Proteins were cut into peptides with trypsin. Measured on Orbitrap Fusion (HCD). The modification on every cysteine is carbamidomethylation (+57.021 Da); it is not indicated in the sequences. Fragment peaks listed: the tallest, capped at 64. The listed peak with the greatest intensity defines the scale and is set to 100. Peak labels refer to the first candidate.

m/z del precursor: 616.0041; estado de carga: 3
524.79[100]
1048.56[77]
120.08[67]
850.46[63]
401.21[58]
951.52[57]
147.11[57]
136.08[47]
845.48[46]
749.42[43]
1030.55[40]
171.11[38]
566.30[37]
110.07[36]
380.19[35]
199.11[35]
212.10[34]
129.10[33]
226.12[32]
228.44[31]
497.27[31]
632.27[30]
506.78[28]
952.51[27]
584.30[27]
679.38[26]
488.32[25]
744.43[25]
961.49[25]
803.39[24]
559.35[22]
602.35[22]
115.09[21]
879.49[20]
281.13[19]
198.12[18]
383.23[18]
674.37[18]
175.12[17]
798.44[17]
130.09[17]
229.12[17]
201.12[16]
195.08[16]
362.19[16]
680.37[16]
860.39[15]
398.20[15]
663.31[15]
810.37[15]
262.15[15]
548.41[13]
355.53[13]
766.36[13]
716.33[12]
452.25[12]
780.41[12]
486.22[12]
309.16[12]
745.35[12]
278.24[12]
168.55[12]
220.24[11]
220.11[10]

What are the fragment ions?
120.08 is immonium F | 129.10 is y1-H2O | 130.09 is y1-NH3 | 147.11 is y1 | 171.11 is internal TP-CO | 195.08 is b2-NH3 | 199.11 is internal TP | 201.12 is internal SL | 212.10 is b2 | 281.13 is b3-H2O | 380.19 is b4-H2O | 383.23 is internal PSVV | 398.20 is b4 | 497.27 is b5 | 524.79 is y9(2+) | 566.30 is b6-H2O | 584.30 is b6 | 602.35 is y5 | 679.38 is b7-H2O | 680.37 is b7-NH3 | 749.42 is y6 | 798.44 is b8 | 850.46 is y7 | 951.52 is y8 | 1030.55 is y9-H2O | 1048.56 is y9

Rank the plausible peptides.
NPSVVSLTPTTFNELVK
How sure: confident, 99%